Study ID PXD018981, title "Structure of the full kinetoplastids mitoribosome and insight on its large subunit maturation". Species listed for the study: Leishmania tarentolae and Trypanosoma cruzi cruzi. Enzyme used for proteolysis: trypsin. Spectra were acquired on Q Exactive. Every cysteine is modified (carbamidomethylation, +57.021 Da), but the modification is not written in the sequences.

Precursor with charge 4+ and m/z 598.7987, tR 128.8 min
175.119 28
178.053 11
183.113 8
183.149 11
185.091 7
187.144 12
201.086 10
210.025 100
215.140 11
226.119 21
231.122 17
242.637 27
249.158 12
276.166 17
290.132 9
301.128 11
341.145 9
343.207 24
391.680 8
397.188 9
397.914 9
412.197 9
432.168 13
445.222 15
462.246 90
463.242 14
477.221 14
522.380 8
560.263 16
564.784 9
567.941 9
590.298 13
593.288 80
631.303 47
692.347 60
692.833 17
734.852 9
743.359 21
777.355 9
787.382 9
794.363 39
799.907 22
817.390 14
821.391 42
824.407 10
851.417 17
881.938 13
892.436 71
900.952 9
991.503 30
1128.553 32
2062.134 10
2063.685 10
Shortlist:
* KNWMAYLDNKHVAEVMWTR: 99%
Mods: none
Chemical formula: C108H162N30O28S2
Error: +1.7 ppm
Cleavages seen: 13 of 18
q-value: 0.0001
Residues whose order the peaks leave open: K1-M4, D8-K10
What each peak is:
462.246: y3+
593.288: y4+
892.436: y7+
692.347: y5+
631.303: b5+
821.391: y6+
794.363: b6+
1128.553: y9+
991.503: y8+
175.119: y1+
799.907: y13++
226.119: b2-NH3+
743.359: y12++
276.166: y2+
692.833: b11-NH3++
560.263: b4+
445.222: y3-NH3+
432.168: int(NWM)
301.128: int(NW)
201.086: int(AE)
412.197: b3-NH3+
564.784: y9++
734.852: y12-NH3++